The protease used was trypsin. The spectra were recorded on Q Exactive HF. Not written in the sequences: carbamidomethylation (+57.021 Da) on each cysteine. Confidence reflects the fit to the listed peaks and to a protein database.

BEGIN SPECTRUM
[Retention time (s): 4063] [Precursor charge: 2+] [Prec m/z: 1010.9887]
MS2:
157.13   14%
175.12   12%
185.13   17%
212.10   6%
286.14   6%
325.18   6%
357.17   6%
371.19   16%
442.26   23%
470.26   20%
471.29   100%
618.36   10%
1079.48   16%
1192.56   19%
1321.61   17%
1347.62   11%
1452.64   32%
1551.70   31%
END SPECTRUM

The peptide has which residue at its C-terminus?
K = lysine.

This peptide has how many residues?
Length: 18 residues.

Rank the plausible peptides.
ALEGVVMELDDCAFPNLK (0.99)

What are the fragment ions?
471.29 = y4, 1452.64 = y12, 1551.70 = y13, 442.26 = a5, 470.26 = b5, 1192.56 = y10, 1321.61 = y11, 185.13 = b2, 371.19 = b4, 1079.48 = y9, 157.13 = a2, 618.36 = y5, 325.18 = internal PNL, 286.14 = internal EGV, 212.10 = internal PN

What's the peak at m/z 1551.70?
The ion at m/z 1551.70 is y13, corresponding to the last 13 residues (VMELDDCAFPNLK), charge 1+.